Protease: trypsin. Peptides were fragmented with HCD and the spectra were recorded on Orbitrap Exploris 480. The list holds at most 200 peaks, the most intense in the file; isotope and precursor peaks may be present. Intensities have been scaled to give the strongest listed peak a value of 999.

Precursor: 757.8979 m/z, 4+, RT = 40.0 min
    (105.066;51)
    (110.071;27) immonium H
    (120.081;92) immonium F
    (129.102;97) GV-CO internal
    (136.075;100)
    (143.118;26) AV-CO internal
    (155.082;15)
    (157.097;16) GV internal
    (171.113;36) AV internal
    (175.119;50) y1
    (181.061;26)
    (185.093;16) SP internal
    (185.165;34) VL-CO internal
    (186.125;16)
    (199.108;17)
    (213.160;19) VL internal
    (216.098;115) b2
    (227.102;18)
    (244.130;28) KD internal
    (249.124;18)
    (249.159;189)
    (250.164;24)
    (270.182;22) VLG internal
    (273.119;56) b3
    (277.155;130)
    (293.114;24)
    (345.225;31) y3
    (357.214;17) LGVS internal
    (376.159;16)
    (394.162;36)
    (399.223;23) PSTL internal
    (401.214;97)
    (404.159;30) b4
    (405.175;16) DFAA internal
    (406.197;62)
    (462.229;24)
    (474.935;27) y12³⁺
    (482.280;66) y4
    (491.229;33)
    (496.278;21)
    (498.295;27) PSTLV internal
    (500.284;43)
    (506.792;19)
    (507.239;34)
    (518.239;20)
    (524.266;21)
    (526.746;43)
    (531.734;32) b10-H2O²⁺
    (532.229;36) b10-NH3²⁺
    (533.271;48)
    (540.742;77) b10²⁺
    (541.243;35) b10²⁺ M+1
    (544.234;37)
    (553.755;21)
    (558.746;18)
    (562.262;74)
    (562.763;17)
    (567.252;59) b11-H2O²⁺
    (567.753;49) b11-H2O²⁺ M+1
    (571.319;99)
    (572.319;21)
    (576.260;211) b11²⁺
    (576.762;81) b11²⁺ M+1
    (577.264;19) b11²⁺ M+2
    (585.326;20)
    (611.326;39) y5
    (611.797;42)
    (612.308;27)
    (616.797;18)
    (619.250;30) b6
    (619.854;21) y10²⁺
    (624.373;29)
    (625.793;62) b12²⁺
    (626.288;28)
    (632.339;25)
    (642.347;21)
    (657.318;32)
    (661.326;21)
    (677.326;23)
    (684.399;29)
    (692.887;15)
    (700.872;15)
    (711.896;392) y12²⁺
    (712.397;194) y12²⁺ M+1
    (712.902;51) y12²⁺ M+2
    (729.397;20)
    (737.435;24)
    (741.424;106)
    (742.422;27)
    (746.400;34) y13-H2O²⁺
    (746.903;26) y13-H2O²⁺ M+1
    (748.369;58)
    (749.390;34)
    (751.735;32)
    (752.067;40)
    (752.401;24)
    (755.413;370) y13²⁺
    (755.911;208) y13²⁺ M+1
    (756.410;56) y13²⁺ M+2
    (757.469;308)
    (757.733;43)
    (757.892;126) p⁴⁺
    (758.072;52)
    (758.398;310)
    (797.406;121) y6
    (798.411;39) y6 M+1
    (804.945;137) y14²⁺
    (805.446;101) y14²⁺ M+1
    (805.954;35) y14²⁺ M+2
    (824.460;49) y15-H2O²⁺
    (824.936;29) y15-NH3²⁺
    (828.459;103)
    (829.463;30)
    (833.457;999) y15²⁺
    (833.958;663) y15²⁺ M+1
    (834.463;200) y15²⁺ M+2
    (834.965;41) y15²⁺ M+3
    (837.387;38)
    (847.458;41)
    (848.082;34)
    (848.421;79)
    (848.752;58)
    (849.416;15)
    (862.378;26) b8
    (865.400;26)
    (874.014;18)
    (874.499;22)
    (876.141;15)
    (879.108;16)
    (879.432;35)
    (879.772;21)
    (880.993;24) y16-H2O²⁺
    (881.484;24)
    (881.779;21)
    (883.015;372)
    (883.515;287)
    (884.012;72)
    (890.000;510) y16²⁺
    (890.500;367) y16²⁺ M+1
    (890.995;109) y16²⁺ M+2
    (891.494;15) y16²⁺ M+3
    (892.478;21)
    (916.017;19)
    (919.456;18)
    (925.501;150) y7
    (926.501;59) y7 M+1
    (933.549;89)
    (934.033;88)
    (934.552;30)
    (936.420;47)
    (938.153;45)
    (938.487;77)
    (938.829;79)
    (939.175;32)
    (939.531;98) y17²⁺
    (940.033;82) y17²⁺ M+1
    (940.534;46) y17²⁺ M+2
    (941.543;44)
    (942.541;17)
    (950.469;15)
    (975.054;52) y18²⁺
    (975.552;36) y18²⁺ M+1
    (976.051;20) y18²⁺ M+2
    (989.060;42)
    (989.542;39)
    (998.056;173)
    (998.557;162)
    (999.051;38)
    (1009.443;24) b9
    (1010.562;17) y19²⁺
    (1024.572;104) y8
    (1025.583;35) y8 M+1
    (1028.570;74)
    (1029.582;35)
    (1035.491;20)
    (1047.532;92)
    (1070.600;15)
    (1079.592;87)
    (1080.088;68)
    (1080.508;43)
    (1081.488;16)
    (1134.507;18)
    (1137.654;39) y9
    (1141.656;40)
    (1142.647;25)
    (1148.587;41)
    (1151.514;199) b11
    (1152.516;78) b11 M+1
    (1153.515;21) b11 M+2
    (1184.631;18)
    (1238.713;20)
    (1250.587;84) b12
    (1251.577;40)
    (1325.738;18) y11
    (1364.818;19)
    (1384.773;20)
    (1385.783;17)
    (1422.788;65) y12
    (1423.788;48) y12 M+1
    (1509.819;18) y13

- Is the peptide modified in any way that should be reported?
  No, nothing to report.

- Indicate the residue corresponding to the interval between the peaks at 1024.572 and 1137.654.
  A difference of 113.082 is observed; it matches leucine or isoleucine (L/I), residue mass 113.084.

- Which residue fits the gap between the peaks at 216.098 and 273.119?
  gap=57.021; residue=glycine (G); residue mass=57.021

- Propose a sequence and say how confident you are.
  SQGMSQKDFAAVLGVSPSTLVKWEHGLR, probability 99%
Likely interfering peptide: IYETPGLLDKLSLSGIAVPER/3 at m/z 757.76, with b2 277.155, y3 401.214, b3 406.197, y4 500.284, y5 571.319, y6 684.399, y7 741.424, y8 828.459, y9 941.543, y10 1028.570, y11 1141.656, y13 1384.773